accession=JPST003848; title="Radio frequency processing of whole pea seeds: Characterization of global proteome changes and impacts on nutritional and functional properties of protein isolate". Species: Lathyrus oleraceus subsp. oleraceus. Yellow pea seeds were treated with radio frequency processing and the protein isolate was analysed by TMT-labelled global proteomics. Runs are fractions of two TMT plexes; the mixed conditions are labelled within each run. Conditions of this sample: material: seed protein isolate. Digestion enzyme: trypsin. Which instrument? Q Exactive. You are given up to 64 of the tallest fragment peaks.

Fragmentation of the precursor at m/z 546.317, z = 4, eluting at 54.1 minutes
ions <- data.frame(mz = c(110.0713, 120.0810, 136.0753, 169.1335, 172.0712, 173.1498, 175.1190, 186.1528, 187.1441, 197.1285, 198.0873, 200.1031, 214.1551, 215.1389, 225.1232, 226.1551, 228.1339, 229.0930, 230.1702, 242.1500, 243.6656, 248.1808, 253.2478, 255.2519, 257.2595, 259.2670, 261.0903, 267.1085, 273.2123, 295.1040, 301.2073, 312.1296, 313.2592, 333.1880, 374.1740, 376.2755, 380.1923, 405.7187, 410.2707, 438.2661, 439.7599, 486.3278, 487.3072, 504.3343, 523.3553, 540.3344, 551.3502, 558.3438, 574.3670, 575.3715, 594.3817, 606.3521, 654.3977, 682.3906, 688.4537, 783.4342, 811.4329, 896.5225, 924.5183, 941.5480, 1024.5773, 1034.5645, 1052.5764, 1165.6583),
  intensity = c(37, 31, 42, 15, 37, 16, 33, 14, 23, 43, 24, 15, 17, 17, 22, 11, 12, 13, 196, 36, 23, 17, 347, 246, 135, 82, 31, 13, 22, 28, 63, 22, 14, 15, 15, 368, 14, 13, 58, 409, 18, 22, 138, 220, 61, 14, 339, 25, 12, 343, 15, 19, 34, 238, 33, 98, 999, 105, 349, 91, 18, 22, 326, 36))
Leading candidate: [TMT6plex]-AHIMEIQINGGTIAQK[TMT6plex] (99%)
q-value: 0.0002 | Protein match: 60S ribosomal protein L3 (KIW84_065169, A0A9D4WFY5) | Residues: 179-194
Assigned peaks: 110.0713 = imm. H, 172.0712 = internal NG, 187.1441 = internal TI-CO, 197.1285 = internal TI-H2O, 200.1031 = internal AQ, 214.1551 = internal IQ-CO, 215.1389 = internal TI, 228.1339 = internal IN, 229.0930 = internal NGG, 230.1702 = intact tag, 242.1500 = internal IQ, 261.0903 = internal ME, 273.2123 = a1, 301.2073 = b1, 374.1740 = internal IME, 376.2755 = y1, 410.2707 = a2, 438.2661 = b2, 487.3072 = y2-NH3, 504.3343 = y2, 523.3553 = a3, 551.3502 = b3, 558.3438 = y3-NH3, 575.3715 = y3, 654.3977 = a4, 682.3906 = b4, 688.4537 = y4, 783.4342 = a5, 811.4329 = b5, 896.5225 = a6, 924.5183 = b6, 1024.5773 = a7, 1034.5645 = b7-H2O, 1052.5764 = b7, 1165.6583 = b8